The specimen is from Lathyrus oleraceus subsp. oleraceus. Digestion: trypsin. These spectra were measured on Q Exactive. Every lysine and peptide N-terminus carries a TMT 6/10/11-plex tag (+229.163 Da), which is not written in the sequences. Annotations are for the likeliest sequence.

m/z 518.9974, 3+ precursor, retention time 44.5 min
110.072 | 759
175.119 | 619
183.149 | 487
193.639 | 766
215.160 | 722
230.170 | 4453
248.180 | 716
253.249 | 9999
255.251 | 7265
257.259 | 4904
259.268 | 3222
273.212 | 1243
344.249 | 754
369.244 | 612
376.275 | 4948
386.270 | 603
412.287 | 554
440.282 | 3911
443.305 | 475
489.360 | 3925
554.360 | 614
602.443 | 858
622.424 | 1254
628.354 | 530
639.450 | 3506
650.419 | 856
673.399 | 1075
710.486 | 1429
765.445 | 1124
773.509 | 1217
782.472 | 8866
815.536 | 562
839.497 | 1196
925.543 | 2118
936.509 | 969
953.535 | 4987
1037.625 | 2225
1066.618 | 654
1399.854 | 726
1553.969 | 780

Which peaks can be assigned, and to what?
376.28	y1
489.36	y2
602.44	y3
773.51	y5
386.27	b1
193.64	b1²⁺
554.36	b3
782.47	b5
839.50	b6
953.54	b7
1066.62	b8
440.28	b2-NH3
650.42	b4-NH3
765.45	b5-NH3
936.51	b7-NH3
925.54	a7
230.17	tag ion

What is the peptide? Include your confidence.
RAPIDGNLLK
Chance of being right: 0.99

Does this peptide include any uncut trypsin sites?
Missed cleavages: 1; C-terminal to R1.

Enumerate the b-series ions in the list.
b1, b3, b5, b6, b7 and b8.